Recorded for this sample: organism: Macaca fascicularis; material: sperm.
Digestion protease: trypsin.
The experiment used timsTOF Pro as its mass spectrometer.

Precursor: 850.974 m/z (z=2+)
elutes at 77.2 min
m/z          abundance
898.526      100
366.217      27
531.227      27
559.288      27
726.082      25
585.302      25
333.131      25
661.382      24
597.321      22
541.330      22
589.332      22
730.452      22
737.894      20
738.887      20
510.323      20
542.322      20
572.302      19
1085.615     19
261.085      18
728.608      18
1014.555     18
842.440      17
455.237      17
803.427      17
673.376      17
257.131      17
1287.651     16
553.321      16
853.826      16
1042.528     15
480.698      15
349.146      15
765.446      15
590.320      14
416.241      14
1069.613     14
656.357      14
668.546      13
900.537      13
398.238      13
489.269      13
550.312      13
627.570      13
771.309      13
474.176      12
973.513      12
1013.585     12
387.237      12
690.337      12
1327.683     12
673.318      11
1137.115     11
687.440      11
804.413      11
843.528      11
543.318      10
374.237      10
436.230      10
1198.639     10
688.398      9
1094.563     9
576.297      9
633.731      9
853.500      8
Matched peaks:
| m/z | ion |
|---|---|
| 898.526 | y9 |
| 589.332 | y6 |
| 737.894 | y14²⁺ |
| 572.302 | y6-NH3 |
| 803.427 | b7 |
| 1013.585 | b9 |
| 374.237 | b3 |
| 688.398 | y7 |
| 576.297 | b5 |
Best candidate: ILFSDLNPLVTLGGNK (confidence 0.75)
Precursor neutral mass: 1699.933 Da